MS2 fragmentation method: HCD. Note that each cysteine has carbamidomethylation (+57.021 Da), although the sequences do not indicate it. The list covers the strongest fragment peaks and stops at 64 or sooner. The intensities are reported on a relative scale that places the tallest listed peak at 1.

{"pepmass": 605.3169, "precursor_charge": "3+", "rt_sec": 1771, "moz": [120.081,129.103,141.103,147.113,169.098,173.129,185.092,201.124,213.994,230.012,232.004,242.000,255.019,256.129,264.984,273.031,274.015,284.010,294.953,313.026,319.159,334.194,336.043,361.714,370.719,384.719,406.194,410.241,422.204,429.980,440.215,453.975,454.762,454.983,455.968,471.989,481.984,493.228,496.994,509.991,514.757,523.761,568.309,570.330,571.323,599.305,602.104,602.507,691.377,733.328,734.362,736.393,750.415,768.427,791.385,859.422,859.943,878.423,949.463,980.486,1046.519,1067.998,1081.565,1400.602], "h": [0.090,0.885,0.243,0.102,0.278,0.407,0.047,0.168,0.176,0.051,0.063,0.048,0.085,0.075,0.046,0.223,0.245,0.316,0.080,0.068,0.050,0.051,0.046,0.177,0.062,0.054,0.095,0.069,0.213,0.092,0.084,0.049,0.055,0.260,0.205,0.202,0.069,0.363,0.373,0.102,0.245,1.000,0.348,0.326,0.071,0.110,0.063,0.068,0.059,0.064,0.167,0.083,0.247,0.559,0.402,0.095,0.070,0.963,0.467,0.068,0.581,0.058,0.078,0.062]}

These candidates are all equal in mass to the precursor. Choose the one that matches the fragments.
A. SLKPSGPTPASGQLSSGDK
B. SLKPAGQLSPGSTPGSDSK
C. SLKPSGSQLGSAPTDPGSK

Choose A, SLKPSGPTPASGQLSSGDK. For the b and y ions, the match counts are 15 for A, 3 for B and 4 for C.

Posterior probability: 99%
Labelled peaks: y1 147.113; y3 319.159; y4 406.194; y5 493.228; y7 734.362; y8 791.385; y9 878.423; y10 949.463; y11 1046.519; y11++ 523.761; b2 201.124; b6 570.330; b7++ 334.194; b8 768.427; b8++ 384.719; y1-H2O 129.103; y11-H2O++ 514.757; b8-H2O 750.415; a2 173.129; prec-H2O+++ 599.305; int(PA-CO) 141.103; int(PA) 169.098; int(PS) 185.092; int(GPT) 256.129; int(PSGPT) 440.215